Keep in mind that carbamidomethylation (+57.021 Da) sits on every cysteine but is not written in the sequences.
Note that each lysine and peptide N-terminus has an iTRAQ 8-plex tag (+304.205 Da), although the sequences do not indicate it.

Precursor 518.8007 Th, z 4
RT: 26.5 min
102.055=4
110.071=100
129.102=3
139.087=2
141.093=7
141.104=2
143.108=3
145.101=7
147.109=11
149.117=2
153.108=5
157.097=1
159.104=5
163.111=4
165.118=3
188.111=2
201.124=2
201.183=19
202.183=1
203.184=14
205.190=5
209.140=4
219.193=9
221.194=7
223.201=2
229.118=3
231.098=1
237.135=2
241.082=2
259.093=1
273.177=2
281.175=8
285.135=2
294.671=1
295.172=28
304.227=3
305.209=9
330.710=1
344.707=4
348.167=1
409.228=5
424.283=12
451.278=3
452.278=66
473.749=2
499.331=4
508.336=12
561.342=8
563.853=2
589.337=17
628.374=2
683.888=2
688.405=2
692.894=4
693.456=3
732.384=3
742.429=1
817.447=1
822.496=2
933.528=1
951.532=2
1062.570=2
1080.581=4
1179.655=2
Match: FHVEEEGKGK
Certainty: 0.99
Modifications: only the fixed ones | Formula: C72[13C]21H150N23[15N]3O26 | Theoretical neutral mass: 2071.1830 Da | Matched intensity: 66% | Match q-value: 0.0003 | Protein: Phosphoglycerate kinase (PGK1, A0A452E122) | Location: 131-140 | Measured neutral mass: 2071.174 Da | Stretches of unproven order: G7-K8, G9-K10
Peak labels:
mz,ion
110.07,immonium H
452.28,b1
295.17,b2++
589.34,b2
508.34,y2
424.28,a1
305.21,whole tag
561.34,a2
409.23,b4++
499.33,y4++
344.71,b3++
209.14,int. HV-CO
692.89,y7++
102.06,immonium E
229.12,int. VE
201.12,int. VE-CO
237.14,int. HV
563.85,y5++
241.08,int. EE-H2O
628.37,y6++
473.75,b5++
688.41,b3
683.89,y7-H2O++
742.43,y8++
259.09,int. EE
231.10,int. EE-CO
817.45,b4

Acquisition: This sample is of Capra hircus origin. Experimental condition: strain: Anhui white goat; material: ovary; itraq mix: prepubertal and pubertal ovaries. Digestion enzyme: trypsin. Acquisition was done on Q Exactive HF.